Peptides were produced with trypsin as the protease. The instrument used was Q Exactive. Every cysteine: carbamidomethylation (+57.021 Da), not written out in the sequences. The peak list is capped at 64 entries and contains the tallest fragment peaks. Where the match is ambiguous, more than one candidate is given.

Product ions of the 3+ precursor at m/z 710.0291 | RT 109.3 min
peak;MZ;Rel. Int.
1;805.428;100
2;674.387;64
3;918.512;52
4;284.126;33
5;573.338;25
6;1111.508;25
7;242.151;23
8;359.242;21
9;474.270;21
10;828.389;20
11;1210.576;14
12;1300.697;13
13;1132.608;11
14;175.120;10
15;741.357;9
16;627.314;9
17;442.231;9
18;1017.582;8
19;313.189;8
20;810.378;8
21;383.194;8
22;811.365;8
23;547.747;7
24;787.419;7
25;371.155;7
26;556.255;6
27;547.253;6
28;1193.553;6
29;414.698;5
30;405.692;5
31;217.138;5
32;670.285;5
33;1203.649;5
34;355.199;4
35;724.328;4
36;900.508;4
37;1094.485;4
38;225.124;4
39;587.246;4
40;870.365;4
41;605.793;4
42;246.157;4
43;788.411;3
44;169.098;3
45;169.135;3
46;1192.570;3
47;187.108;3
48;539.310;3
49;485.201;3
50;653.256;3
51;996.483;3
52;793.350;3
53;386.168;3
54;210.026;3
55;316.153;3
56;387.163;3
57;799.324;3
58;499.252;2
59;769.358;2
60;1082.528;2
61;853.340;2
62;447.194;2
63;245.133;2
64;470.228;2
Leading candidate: IQAEGQNSPADVIMTVDIAR [firm, 99%]
PTMs: none; Chemical formula: C89H150N26O32S; Theoretical neutral mass: 2127.0630 Da; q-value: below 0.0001; Observed mass: 2127.065 Da; Residues whose order the peaks leave open: I1-Q2
Annotated peaks:
169.10  int PA
175.12  y1
217.14  int IM-CO
225.12  b2-NH3
242.15  b2
245.13  int IM
246.16  y2
284.13  int PAD
313.19  b3
316.15  int TVD
359.24  y3
371.16  int SPAD
383.19  int PADV
386.17  int QAEG
387.16  int GQNS
442.23  b4
447.19  int MTVD
474.27  y4
499.25  b5
573.34  y5
627.31  b6
674.39  y6
724.33  b7-NH3
741.36  b7
787.42  y7-H2O
805.43  y7
810.38  b8-H2O
811.37  b8-NH3
828.39  b8
900.51  y8-H2O
918.51  y8
996.48  b10
1017.58  y9
1094.49  b11-NH3
1111.51  b11
1132.61  y10
1192.57  b12-H2O
1193.55  b12-NH3
1203.65  y11
1210.58  b12
1300.70  y12